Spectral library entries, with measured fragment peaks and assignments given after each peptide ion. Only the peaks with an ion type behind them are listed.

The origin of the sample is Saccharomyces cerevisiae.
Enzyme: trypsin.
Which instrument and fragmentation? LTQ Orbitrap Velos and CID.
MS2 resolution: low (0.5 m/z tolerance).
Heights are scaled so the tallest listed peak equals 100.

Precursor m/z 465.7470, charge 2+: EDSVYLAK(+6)
<peaks>
500.4; 100 y4,
413.3; 38 b4-H2O,
337.4; 36 y3,
576.3; 23 b5-H2O,
224.2; 20 y2,
689.4; 13 b6-H2O,
686.6; 6 y6,
153.2; 5 y1,
599.5; 3 y5,
245.2; 2 b2
</peaks>
Assignment confidence: firm, 99%

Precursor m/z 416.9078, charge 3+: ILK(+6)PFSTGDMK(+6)
<peaks>
511.9; 100 y9++,
284.2; 91 y2,
568.4; 70 y10++,
199.2; 37 a2,
483.5; 29 b9++,
227.2; 29 b2,
381.3; 26 y3-H2O,
135.2; 24 y1-H2O,
888.5; 12 y8,
456.3; 12 y4,
605.4; 12 b5,
557.3; 11 y5,
266.2; 8 y2-H2O,
303.3; 6 b5++,
444.7; 5 y8++
</peaks>
Assignment confidence: firm, 99%

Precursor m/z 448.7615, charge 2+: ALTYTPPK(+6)
<peaks>
347.6; 100 y3,
712.5; 66 y6,
157.2; 26 a2,
185.2; 24 b2,
404.4; 24 y7-H2O++,
532.3; 16 b5-H2O,
611.4; 15 y5,
550.2; 9 b5,
250.2; 7 y2,
286.2; 7 b3,
153.1; 5 y1,
268.3; 5 b3-H2O
</peaks>
Assignment confidence: firm, 99%